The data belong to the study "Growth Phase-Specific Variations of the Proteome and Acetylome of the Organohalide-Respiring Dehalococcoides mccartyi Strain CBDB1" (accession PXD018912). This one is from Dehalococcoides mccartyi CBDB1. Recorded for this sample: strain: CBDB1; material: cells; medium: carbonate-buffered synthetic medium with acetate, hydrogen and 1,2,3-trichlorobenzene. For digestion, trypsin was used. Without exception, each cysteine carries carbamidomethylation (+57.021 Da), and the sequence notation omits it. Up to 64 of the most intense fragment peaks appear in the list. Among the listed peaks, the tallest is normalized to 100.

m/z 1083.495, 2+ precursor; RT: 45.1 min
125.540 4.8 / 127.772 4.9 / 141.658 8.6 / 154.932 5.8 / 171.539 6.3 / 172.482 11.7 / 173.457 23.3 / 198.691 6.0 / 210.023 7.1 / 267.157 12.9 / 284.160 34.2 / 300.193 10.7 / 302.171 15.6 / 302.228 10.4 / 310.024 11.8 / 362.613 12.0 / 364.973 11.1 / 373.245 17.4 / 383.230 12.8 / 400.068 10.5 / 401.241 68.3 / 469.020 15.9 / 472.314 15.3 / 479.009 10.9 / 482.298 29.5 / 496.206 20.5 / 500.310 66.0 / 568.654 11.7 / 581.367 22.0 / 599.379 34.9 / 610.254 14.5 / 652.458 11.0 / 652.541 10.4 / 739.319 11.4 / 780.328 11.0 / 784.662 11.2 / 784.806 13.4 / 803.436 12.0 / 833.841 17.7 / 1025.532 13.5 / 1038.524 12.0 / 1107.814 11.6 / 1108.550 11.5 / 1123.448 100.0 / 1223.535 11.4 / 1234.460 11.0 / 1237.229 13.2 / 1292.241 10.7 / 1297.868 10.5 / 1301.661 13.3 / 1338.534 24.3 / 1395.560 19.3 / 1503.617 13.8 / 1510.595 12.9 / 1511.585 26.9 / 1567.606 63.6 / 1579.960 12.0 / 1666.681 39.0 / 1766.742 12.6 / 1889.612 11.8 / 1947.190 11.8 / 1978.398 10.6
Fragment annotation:
* 496.206 = y4
* 610.254 = y5
* 1123.448 = y9
* 1338.534 = y11
* 1395.560 = y12
* 1510.595 = y13
* 1567.606 = y14
* 1666.681 = y15
* 833.841 = y15^2
* 302.171 = b3
* 401.241 = b4
* 500.310 = b5
* 599.379 = b6
* 1503.617 = y14-CH4SO
* 284.160 = b3-H2O
* 383.230 = b4-H2O
* 482.298 = b5-H2O
* 581.367 = b6-H2O
* 1025.532 = b11-H2O
* 373.245 = a4
* 472.314 = a5
* 300.193 = int. SLV
Candidate: TSLVVVGN[Deamidated]GSQPCQQNSDM[Oxidation]K 99%
Calculated monoisotopic mass: 2164.9729 Da
Backbone bonds with an ion: 10 of 19
Protein: Protein GrpE (grpE, A0A916KN20)
Organism: Dehalococcoides mccartyi
Precursor neutral mass: 2164.975 Da